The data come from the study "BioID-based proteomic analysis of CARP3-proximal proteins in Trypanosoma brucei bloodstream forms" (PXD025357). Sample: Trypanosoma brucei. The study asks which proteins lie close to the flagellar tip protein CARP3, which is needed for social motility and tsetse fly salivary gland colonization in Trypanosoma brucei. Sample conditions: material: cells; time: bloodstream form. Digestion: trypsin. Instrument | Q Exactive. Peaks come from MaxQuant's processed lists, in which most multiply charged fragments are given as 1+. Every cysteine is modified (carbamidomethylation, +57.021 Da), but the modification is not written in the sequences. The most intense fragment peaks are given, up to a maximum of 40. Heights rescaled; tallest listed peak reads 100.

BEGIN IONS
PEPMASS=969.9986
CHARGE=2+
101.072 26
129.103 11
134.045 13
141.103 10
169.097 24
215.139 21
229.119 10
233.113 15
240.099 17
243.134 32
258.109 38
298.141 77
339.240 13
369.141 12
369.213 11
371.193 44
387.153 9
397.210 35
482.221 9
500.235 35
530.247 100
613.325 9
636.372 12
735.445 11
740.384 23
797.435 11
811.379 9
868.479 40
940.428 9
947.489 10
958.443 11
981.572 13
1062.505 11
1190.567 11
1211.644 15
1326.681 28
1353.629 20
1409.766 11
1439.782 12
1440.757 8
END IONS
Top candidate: IEQELDTEIKPIPAEVD - very high
Formula: C85H139N19O32 | Explained intensity: 86% | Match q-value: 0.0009 | Protein match: Probable eukaryotic initiation factor 4A (Tb10.70.3290, Q38BK1) | Protein positions: 384-400 | Residues whose order the peaks leave open: I1-E2, T7-E8, P11-I12, P13-E15
Annotation:
530.247 → y5
298.141 → int PAE
371.193 → b3
868.479 → y8
258.109 → int EQ
500.235 → b4
397.210 → int PAEV
243.134 → b2
1326.681 → y12
101.072 → imm(Q)
169.097 → int PA
740.384 → y7
215.139 → a2
240.099 → int EQ-H2O
1211.644 → y11
233.113 → y2
134.045 → y1
981.572 → y9
339.240 → int IKP
369.141 → int EQE-H2O
1439.782 → y13
958.443 → b8
1409.766 → b12
141.103 → int PA-CO
229.119 → int LD
387.153 → int EQE
613.325 → b5
811.379 → b7-H2O
482.221 → b4-H2O
940.428 → b8-H2O